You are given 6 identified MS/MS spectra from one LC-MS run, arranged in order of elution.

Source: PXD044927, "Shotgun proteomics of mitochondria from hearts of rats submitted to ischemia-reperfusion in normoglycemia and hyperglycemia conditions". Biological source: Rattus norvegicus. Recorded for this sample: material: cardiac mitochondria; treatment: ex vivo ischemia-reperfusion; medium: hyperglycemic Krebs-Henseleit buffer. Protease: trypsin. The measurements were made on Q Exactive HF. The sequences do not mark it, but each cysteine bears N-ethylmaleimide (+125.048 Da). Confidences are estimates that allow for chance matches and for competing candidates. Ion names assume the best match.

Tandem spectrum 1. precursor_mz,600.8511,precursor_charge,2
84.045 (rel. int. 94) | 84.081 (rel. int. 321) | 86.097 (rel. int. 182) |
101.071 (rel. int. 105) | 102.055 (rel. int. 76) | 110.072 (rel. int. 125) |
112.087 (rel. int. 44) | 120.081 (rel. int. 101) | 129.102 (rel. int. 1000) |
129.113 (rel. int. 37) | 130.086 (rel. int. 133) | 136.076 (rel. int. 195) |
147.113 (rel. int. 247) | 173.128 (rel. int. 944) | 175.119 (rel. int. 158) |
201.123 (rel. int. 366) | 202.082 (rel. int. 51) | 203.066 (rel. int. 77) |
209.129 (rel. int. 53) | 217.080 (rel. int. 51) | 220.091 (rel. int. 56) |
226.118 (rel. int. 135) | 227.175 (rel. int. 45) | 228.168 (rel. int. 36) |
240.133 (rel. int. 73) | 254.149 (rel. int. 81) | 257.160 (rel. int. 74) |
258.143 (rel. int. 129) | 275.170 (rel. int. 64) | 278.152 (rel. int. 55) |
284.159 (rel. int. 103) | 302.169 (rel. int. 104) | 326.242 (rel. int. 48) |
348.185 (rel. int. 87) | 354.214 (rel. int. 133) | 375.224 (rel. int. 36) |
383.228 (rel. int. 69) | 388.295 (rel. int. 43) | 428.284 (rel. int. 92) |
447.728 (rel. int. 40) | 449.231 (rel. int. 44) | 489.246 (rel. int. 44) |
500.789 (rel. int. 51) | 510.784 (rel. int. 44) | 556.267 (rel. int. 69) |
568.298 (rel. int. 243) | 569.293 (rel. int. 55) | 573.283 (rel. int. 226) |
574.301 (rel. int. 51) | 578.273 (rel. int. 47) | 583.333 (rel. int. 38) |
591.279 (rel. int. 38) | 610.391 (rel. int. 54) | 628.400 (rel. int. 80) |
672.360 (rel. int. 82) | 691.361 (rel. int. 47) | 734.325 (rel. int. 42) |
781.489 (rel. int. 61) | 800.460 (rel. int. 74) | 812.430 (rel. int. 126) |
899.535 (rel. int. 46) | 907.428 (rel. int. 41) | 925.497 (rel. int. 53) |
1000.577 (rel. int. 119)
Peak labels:
220.091  y(2)
348.185  y(3)
672.360  y(6)
800.460  y(7)
899.535  y(8)
1000.577  y(9)
500.789  y(9)^2
201.123  b(2)
302.169  b(3)
628.400  b(6)
202.082  y(2)-H2O
203.066  y(2)-NH3
556.267  y(5)-NH3
278.152  y(5)-H2O^2
284.159  b(3)-H2O
383.228  b(4)-H2O
610.391  b(6)-H2O
173.128  a(2)
354.214  int(PQK)
428.284  int(VTVK)
84.045  imm(Q-NH3)
84.081  imm(K-NH3)
101.071  imm(Q)
Peptide: TVTVKVPQKNS
ID confidence: 99%
Formula: C52H93N15O17 | Monoisotopic mass: 1199.6874 Da | Error: +0.2 ppm

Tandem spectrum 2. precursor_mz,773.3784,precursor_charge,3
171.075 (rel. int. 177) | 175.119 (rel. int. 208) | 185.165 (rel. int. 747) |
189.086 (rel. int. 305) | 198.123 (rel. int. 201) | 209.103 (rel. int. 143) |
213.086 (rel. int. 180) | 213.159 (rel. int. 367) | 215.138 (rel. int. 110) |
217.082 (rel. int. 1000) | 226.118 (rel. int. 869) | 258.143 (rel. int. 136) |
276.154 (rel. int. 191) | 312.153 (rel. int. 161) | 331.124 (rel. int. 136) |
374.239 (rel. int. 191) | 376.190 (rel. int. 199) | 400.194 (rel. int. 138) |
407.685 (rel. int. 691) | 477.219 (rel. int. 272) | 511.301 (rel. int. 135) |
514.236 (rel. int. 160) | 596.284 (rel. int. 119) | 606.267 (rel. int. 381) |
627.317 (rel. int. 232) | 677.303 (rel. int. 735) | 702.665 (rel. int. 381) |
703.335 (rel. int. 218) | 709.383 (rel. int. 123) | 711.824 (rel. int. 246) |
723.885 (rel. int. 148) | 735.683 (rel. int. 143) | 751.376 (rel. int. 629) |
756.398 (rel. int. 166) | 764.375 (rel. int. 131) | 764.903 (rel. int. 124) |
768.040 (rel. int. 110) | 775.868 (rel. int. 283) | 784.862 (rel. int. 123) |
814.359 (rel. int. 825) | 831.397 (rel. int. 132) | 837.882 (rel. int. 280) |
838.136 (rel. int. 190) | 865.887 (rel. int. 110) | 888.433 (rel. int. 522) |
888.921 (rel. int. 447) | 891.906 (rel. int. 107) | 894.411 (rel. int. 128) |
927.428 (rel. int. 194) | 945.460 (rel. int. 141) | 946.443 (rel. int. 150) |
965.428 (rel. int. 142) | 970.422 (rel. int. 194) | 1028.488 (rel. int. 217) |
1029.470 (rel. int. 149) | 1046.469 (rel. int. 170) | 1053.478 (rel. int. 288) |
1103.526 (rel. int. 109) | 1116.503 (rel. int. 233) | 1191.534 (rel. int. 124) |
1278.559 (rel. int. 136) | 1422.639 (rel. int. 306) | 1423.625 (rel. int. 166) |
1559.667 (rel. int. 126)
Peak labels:
175.119  y(1)
477.219  y(4)
606.267  y(5)
677.303  y(6)
814.359  y(7)
407.685  y(7)^2
927.428  y(8)
1028.488  y(9)
1191.534  y(10)
596.284  y(10)^2
1422.639  y(13)
711.824  y(13)^2
775.868  y(14)^2
888.433  y(16)^2
945.460  y(17)^2
1053.478  y(19)^2
735.683  y(20)^3
213.159  b(2)
831.397  y(15)-NH3^2
185.165  a(2)
189.086  int(SE-CO)
198.123  int(PQ-CO)
209.103  int(HA)
215.138  int(TI)
217.082  int(SE)
226.118  int(PQ)
331.124  int(SEN)
Peptide: IVSENPQKGSSYTIHAEGNMR
ID confidence: 99%
Formula: C97H156N30O34S | Monoisotopic mass: 2317.1121 Da | Error: +0.6 ppm

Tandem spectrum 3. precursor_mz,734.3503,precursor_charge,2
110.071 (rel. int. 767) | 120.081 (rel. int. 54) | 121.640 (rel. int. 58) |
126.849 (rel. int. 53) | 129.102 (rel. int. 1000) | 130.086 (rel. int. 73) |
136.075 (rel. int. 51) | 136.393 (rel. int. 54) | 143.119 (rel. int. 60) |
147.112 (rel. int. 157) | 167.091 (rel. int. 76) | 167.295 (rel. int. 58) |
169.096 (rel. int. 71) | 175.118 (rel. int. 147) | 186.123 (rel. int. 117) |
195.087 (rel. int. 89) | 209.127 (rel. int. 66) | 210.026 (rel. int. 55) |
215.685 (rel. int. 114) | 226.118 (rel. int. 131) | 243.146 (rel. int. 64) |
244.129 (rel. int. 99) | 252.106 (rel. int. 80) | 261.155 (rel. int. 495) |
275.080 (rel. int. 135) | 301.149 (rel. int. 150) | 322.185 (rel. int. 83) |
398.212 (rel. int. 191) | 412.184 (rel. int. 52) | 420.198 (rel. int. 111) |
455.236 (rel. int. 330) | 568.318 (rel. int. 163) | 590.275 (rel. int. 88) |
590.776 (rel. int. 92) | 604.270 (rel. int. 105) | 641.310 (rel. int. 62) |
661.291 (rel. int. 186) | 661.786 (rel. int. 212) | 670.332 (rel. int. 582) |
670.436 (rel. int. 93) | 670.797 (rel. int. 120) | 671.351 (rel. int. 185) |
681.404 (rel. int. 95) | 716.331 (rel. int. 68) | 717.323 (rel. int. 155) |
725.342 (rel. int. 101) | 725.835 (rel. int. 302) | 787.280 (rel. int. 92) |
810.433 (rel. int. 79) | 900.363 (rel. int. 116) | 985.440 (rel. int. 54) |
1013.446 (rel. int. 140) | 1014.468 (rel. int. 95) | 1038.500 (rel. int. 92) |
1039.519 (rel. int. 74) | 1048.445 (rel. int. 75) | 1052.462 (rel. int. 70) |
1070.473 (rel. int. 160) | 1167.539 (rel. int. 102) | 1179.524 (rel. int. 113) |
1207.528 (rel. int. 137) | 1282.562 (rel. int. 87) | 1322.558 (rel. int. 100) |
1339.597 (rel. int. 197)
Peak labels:
147.112  y(1)
261.155  y(2)
398.212  y(3)
455.236  y(4)
568.318  y(5)
681.404  y(6)
810.433  y(7)
1038.500  y(8)
1167.539  y(9)
1282.562  y(10)
1339.597  y(11)
186.123  b(2)
301.149  b(3)
787.280  b(6)
900.363  b(7)
1013.446  b(8)
1070.473  b(9)
1207.528  b(10)
604.270  b(10)^2
661.291  b(11)^2
129.102  y(1)-H2O
130.086  y(1)-NH3
243.146  y(2)-H2O
244.129  y(2)-NH3
1322.558  y(11)-NH3
661.786  y(11)-NH3^2
169.096  b(2)-NH3
412.184  b(4)-H2O
1052.462  b(9)-H2O
725.342  precursor-H2O^2
725.835  precursor-NH3^2
167.091  int(GH-CO)
195.087  int(GH)
252.106  int(HN)
110.071  imm(H)
Peptide: KGDECELLGHNK
ID confidence: 99%
Formula: C61H98N18O22S | Monoisotopic mass: 1466.6824 Da | Error: +2.5 ppm

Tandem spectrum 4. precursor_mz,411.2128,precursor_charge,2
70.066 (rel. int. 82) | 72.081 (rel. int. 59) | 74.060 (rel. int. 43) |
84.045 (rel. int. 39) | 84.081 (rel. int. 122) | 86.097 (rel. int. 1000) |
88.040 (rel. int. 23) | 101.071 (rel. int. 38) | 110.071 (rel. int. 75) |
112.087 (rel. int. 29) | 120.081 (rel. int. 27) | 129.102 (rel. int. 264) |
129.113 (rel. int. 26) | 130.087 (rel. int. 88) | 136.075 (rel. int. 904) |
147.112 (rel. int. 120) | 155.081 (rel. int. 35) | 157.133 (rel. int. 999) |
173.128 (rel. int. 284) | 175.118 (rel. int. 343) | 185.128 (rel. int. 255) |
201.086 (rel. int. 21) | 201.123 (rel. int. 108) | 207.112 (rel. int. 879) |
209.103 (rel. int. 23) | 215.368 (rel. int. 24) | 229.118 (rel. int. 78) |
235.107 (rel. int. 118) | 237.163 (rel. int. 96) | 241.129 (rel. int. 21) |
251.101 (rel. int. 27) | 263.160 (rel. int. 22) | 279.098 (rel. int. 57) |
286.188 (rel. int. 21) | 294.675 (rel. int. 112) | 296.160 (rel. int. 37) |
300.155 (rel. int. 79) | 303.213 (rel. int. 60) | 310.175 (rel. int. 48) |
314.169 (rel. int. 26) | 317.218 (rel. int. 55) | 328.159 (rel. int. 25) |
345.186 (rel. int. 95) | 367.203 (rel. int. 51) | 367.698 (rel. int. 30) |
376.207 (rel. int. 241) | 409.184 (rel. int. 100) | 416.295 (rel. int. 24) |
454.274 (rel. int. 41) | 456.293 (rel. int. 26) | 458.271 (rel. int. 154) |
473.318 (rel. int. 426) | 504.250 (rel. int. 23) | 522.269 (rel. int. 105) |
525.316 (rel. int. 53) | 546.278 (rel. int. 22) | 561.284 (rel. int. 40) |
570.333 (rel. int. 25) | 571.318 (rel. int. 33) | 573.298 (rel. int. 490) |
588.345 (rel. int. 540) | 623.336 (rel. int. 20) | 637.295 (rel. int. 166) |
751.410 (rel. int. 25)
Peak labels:
175.118  y(1)
409.184  y(3)
522.269  y(4)
637.295  y(5)
185.128  b(2)
300.155  b(3)
345.186  y(3)-CH4SO
458.271  y(4)-CH4SO
573.298  y(5)-CH4SO
157.133  a(2)
86.097  imm(L/I)
88.040  imm(D)
112.087  imm(R-NH3)
129.113  imm(R)
Peptide: ALDLSM[Oxidation]R
ID confidence: 95%
Formula: C33H60N10O12S | Monoisotopic mass: 820.4113 Da | Error: -0.3 ppm

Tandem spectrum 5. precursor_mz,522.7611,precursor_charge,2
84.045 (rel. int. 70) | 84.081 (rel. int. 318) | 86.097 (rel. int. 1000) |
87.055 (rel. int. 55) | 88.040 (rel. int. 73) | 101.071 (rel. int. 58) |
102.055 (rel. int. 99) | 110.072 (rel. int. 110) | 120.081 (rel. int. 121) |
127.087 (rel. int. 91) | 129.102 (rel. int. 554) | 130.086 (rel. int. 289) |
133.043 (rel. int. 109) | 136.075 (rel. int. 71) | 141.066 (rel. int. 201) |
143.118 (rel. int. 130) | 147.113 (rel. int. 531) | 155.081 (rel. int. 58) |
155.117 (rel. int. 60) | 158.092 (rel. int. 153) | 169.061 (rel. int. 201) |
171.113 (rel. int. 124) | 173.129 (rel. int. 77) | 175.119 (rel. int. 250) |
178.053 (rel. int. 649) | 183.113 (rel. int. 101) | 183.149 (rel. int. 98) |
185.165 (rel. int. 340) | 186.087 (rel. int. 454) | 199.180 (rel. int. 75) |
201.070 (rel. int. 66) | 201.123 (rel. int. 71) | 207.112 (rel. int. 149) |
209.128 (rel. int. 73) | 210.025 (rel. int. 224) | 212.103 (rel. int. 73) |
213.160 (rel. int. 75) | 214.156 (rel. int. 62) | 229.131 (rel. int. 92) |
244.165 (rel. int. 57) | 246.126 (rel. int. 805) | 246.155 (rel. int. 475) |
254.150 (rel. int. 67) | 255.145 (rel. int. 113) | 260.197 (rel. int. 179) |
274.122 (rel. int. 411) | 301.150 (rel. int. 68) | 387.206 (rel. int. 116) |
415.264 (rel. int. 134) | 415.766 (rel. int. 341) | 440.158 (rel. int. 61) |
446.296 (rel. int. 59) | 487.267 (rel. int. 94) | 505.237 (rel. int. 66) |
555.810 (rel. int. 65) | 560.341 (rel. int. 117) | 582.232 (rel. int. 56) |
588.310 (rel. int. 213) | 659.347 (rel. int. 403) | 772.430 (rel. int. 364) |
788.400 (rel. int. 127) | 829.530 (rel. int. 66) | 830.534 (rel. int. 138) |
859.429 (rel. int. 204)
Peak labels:
147.113  y(1)
260.197  y(2)
446.296  y(4)
560.341  y(5)
788.400  y(6)
859.429  y(7)
186.087  b(2)
129.102  y(1)-H2O
130.086  y(1)-NH3
169.061  b(2)-NH3
158.092  a(2)
229.131  a(3)
301.150  int(NSV)
84.081  imm(K-NH3)
86.097  imm(L/I)
87.055  imm(N)
Peptide: ANACNSVIK
ID confidence: 99%
Formula: C43H73N13O15S | Monoisotopic mass: 1043.5070 Da | Error: +0.6 ppm

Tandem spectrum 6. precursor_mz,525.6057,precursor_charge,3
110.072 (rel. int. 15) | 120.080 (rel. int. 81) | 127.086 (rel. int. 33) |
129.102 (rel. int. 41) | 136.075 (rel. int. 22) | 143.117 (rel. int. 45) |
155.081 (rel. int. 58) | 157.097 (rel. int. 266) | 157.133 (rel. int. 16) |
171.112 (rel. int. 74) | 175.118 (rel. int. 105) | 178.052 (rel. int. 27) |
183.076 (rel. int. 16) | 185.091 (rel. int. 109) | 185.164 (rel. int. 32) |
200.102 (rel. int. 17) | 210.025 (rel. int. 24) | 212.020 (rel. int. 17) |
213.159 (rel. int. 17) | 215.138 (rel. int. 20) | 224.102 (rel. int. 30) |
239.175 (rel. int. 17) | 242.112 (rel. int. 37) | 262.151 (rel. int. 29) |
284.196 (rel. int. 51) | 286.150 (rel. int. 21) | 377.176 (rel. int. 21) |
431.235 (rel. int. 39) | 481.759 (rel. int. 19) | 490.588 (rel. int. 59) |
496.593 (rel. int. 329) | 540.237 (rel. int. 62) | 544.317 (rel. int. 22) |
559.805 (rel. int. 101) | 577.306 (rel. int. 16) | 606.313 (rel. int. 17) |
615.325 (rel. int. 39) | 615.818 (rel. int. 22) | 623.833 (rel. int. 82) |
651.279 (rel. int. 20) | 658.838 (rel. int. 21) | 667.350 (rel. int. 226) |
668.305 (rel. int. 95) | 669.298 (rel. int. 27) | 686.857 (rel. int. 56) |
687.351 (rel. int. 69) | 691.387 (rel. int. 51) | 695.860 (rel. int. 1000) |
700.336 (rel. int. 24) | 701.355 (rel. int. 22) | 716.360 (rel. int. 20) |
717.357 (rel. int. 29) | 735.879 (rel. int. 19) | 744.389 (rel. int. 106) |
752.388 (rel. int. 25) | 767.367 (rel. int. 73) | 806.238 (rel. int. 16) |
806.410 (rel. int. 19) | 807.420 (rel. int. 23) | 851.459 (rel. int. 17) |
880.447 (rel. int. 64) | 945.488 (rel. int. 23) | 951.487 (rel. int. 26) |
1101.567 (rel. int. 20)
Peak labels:
175.118  y(1)
431.235  y(3)
544.317  y(4)
691.387  y(5)
806.410  y(6)
481.759  y(7)^2
559.805  y(9)^2
623.833  y(10)^2
667.350  y(11)^2
695.860  y(12)^2
744.389  y(13)^2
496.593  y(13)^3
185.091  b(2)
242.112  b(3)
286.150  y(2)-NH3
945.488  y(7)-NH3
1101.567  y(9)-NH3
615.325  y(10)-NH3^2
658.838  y(11)-NH3^2
686.857  y(12)-H2O^2
687.351  y(12)-NH3^2
735.879  y(13)-NH3^2
224.102  b(3)-H2O
157.097  a(2)
127.086  int(PG-CO)
155.081  int(PG)
120.080  imm(F)
Peptide: SPGSQGVRDFIQQR
ID confidence: 99%
Formula: C66H107N23O22 | Monoisotopic mass: 1573.7961 Da | Error: -0.5 ppm